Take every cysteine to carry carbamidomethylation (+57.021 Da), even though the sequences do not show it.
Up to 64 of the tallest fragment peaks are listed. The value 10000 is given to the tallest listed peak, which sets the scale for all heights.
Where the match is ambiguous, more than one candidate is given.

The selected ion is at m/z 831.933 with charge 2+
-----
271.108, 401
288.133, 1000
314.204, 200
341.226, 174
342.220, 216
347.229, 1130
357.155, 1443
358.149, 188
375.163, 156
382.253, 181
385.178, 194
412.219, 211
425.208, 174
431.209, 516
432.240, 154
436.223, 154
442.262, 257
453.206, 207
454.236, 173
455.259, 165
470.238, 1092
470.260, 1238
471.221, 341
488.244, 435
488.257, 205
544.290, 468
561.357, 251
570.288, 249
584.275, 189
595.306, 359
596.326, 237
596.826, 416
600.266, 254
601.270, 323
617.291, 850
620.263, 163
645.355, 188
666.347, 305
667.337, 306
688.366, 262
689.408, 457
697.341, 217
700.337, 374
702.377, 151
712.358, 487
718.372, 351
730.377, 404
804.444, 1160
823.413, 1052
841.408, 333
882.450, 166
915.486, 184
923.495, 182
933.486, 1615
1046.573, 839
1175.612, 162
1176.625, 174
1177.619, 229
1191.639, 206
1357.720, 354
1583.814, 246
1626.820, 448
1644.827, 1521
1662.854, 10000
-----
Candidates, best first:
1. WTSLELEDQTIISK, 0.99
Explained intensity: 68%
Cleavages seen: 9 of 13
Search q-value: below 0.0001
Source protein: Plasma membrane-associated coenzyme Q6 reductase PGA3 (PGA3, Q12746)
Labelled peaks: b2 288.133 | internal-IIS 314.204 | y3 347.229 | b3-H2O 357.155 | b3 375.163 | internal-TSLE 431.209 | b4-H2O 470.238 | b4 488.244 | y5 561.357 | b5 617.291 | y12++ 688.366 | y6 689.408 | a6 702.377 | b6-H2O 712.358 | b6 730.377 | y7 804.444 | p-NH3++ 823.413 | b7-H2O 841.408 | y8-H2O 915.486 | y8 933.486 | y9 1046.573 | y10 1175.612 | y10 isotope 1176.625 | y10 2nd isotope 1177.619 | y12-H2O 1357.720 | p 1662.854

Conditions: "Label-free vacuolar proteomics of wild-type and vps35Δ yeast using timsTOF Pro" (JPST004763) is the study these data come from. The sample is from Saccharomyces cerevisiae. Sample details: strain: BY4741; material: isolated vacuoles; genotype: vps35 deletion; time: stationary phase. The protease here was trypsin. Which instrument? timsTOF Pro.